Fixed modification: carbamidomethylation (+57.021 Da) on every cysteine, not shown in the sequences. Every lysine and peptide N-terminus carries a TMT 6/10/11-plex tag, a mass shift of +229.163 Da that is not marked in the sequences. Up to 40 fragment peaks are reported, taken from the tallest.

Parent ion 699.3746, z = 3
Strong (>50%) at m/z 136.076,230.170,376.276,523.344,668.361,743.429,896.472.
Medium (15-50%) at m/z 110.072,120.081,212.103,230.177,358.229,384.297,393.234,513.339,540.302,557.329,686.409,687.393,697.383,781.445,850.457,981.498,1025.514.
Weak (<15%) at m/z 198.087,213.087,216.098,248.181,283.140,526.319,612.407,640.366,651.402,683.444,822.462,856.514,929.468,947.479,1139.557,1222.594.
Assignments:
376.276  y1 +K
523.344  y2 +F
686.409  y3 +Y
743.429  y4 +G
856.514  y5 +I
393.234  b1 +Y
540.302  b2 +F
668.361  b3 +Q
781.445  b4 +L
896.472  b5 +D
1025.514  b6 +E
1139.557  b7 +N
1222.594  b8-H2O
640.366  a3
198.087  NT-H2O internal
216.098  NT internal
120.081  imm(F)
136.076  imm(Y)
230.170  intact tag
Proposed sequence: YFQLDENTIGYFK [99%]
Formula: C94[13C]8H148N18[15N]2O27; Theoretical neutral mass: 2095.1032 Da; Matched intensity: 66%; Cleavages seen: 12 of 12; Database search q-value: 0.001; Protein match: Pleckstrin homology domain-containing family A member 1 (PLEKHA1, Q9HB21); Protein positions: 212-224

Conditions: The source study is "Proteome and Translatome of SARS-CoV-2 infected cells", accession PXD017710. Sample source (organism): Homo sapiens. The proteins were cleaved with trypsin. How were the spectra acquired? On Q Exactive HF, using HCD.